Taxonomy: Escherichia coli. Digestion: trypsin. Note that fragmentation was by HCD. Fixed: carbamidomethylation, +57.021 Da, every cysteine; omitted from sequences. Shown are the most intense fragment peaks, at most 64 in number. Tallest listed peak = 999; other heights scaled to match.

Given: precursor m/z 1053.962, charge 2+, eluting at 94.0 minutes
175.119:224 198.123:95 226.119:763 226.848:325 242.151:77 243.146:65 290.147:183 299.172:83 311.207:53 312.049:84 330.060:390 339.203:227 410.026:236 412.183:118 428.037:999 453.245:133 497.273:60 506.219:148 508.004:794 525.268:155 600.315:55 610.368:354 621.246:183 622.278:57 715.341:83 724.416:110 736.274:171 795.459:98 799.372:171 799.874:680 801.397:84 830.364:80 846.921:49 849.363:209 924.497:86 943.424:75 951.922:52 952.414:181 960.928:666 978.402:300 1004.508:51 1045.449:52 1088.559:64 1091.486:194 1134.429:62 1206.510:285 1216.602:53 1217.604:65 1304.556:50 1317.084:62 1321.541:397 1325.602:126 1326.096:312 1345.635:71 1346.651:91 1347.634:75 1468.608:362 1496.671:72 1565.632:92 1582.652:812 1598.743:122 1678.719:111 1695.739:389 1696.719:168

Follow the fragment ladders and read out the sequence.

Precursor m/z 1053.962, charge 2+, neutral mass 2105.909 Da.

y series, C-terminal end first, starting from the mass of water plus a proton (19.018):
y1 175.119: +156.101 = R
y2 290.147: +115.028 = D
y4 506.219: +216.072 = a gap (could be D + T, or E + S, in either order)
y5 621.246: +115.027 = D
y6 736.274: +115.028 = D
y7 849.363: +113.089 = L/I
y8 978.402: +129.039 = E
y9 1091.486: +113.084 = L/I
y10 1206.510: +115.024 = D
y11 1321.541: +115.031 = D
y12 1468.608: +147.067 = F
y13 1582.652: +114.044 = N
y14 1695.739: +113.087 = L/I
From the last y ion to the intact peptide (MH+): 411.18 = a gap that this step does not resolve

Series: b; read from: N-terminus; start: a proton (1.007):
b 412.183: +411.176 = a gap that this step does not resolve
b 525.268: +113.085 = L/I

What the steps support is <411.176>LNFDDLELDD<216.072>DR; they leave the rest open. Leu and Ile weigh the same, so both are written L.

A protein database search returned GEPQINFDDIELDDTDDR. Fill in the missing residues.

GEPQ weighs 411.175, for the gap of 411.176.
TD weighs 216.075, for the gap of 216.072.
Whole peptide: calculated 2105.903 Da, measured 2105.909.

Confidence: 0.99
Matched peaks:
* 175.119 = y1
* 198.123 = internal PQ-CO
* 226.119 = internal PQ
* 242.151 = internal QI
* 290.147 = y2
* 339.203 = internal PQI
* 412.183 = b4
* 453.245 = internal PQIN
* 497.273 = a5
* 506.219 = y4
* 525.268 = b5
* 600.315 = internal PQINF
* 621.246 = y5
* 622.278 = b6-NH3
* 715.341 = internal PQINFD
* 736.274 = y6
* 849.363 = y7
* 951.922 = y16-H2O^2
* 952.414 = y16-NH3^2
* 960.928 = y16^2
* 978.402 = y8
* 1045.449 = p-NH3^2
* 1091.486 = y9
* 1206.510 = y10
* 1321.541 = y11
* 1468.608 = y12
* 1565.632 = y13-NH3
* 1582.652 = y13
* 1678.719 = y14-NH3
* 1695.739 = y14